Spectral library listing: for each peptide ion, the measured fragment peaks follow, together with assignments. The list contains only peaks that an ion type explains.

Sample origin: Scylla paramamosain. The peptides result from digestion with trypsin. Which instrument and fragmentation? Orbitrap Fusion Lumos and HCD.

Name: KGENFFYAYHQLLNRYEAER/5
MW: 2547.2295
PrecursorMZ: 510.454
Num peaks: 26
110.071 37 imm. H
120.081 100 imm. F
136.076 62 imm. Y
158.093 3 y1-NH3+
175.119 20 y1+
207.113 12 int YA-CO
235.108 4 int YA
266.124 5 int HQ
301.130 8 int YH
315.167 3 b3+
375.199 6 y3+
412.183 11 b4-NH3+
429.210 5 b4+
504.243 3 y4+
548.283 5 a5+
559.251 8 b5-NH3+
576.279 7 b5+
582.312 9 y9++
637.831 4 y10-NH3++
646.341 18 y10++
667.305 7 y5+
714.870 8 y11++
796.402 5 y12++
920.421 4 y7-NH3+
1033.510 5 y8-NH3+
1146.591 3 y9-NH3+
Chance of being right: 0.99

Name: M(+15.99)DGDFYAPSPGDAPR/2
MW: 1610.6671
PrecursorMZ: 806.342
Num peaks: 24
112.087 14 imm. R-NH3
120.081 58 imm. F
127.087 19 int PG-CO
136.076 53 imm. Y
155.081 15 int PG
158.092 26 y1-NH3+
167.081 14 int PS-H2O
175.119 96 y1+
185.092 19 int PS
199.071 15 b2-CH4SO+
255.145 59 y2-NH3+
256.093 15 b3-CH4SO+
263.070 28 b2+
270.109 37 int PGD
272.172 28 y2+
288.083 13 int DGD
341.145 26 int PGDA
343.209 100 y3+
435.118 24 b4+
595.283 20 y6-NH3+
612.309 20 y6+
796.395 73 y8+
867.431 28 y9+
1030.495 20 y10+
Chance of being right: 0.99